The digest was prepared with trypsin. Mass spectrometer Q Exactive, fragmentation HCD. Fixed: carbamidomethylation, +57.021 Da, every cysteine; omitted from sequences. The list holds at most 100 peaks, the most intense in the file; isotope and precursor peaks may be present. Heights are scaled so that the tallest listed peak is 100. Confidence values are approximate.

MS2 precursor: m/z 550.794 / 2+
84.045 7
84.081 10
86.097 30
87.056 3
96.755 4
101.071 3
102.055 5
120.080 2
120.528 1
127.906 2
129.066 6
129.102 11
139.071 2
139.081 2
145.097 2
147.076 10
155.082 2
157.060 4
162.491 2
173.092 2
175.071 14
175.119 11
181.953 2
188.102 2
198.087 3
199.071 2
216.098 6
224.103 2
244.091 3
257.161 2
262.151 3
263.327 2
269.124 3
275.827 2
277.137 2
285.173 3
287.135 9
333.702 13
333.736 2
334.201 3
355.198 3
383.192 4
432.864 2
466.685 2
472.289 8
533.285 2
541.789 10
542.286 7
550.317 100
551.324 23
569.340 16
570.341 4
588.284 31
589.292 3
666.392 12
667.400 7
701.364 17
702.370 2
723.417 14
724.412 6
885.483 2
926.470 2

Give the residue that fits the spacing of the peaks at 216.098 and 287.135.
The residue matching the gap of 71.037 is alanine (A), residue mass 71.037.

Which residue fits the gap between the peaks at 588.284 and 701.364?
The gap amounts to 113.080; the matching residue is leucine or isoleucine (L/I) at residue mass 113.084.

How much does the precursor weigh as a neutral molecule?
(m/z − 1.00728) × 2 = 1099.573 Da.

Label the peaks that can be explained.
84.045: imm(Q-NH3)
86.097: imm(L/I)
87.056: imm(N)
101.071: a1
175.119: y1
188.102: a2
198.087: b2-H2O
199.071: b2-NH3
216.098: b2
269.124: b3-H2O
287.135: b3
383.192: b4-NH3
541.789: p-H2O++
542.286: p-H2O++ iso1
588.284: y6
589.292: y6 iso1
701.364: y7
702.370: y7 iso1
885.483: y9
926.470: b10

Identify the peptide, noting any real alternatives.
QSALLGGGQNR (firm)
Probable second peptide in the scan: SSSDGPPPISR (2+), giving b2 175.071, y2 262.151, y4 472.289, y5 569.340, y6 666.392, y7 723.417